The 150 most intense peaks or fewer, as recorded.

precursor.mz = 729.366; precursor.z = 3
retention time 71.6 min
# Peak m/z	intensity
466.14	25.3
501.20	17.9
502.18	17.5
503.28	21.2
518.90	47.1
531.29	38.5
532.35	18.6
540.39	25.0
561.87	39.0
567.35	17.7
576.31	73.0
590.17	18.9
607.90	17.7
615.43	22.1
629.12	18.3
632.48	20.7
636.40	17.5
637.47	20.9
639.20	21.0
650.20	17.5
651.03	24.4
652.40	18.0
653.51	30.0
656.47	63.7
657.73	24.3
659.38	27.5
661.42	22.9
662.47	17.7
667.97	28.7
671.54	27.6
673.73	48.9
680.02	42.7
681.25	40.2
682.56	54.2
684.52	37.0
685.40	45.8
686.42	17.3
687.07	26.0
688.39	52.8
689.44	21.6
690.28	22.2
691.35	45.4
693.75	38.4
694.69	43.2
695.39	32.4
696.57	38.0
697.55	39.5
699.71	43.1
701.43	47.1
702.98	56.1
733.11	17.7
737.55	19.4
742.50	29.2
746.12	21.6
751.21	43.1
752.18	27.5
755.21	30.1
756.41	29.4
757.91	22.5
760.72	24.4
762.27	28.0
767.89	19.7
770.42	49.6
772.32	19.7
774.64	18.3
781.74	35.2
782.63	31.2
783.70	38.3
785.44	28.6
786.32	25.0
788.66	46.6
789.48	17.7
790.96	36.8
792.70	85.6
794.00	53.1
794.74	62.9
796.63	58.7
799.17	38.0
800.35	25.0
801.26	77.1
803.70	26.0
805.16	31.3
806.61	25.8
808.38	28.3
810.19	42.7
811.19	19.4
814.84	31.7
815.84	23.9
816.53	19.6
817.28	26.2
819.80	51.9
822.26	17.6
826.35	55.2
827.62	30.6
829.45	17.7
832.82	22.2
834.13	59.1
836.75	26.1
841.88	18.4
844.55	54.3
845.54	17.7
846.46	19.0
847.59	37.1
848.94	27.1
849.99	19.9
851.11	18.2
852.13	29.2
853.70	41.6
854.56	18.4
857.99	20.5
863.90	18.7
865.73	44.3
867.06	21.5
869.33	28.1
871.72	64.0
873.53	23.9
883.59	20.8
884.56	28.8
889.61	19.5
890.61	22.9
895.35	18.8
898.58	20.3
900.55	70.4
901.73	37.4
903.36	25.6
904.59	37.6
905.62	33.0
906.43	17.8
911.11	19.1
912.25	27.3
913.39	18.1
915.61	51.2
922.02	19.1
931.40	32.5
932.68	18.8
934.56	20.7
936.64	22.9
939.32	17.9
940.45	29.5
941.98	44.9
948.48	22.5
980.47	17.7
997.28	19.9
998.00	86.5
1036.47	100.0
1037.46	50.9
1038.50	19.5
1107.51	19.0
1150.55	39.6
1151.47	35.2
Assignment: DSTSEKGFKVAPIMKC(+57.02)TLSS
Conf.: 0.99
Monoisotopic mass: 2185.0759 Da | Bonds covered: 11 of 19 | Observed mass: 2185.076 Da | Order not shown by the fragments: D1-T3, K6-F8, K15-C16, T17-S20
Assignments:
540.39: b10 2+
667.97: y12 2+
695.39: y6
826.35: y7
834.13: y15 2+
890.61: b16 2+
898.58: y16 2+
939.32: y8
941.98: y17 2+
980.47: b9
1036.47: y9
1037.46: y9 isotope
1107.51: y10
1150.55: b11
1151.47: b11 isotope

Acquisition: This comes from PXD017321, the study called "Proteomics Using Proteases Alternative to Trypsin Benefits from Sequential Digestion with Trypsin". Taxon: Schizosaccharomyces pombe OY26. The study compares proteases alternative to trypsin (elastase, AspN, GluC, chymotrypsin, proteinase K), alone or in sequential digestion with trypsin, for protein identification and sequence coverage in fission yeast whole cell lysates. The runs deposited here are replicate digests of one lysate with AspN or GluC. Conditions of this sample: strain: oy26; material: whole cell lysate; extract: in-gel digest with AspN. Digestion enzyme: Asp-N. Instrument = LTQ Orbitrap Elite; fragmentation = CID. Expect fragment mass errors of up to 0.5 m/z.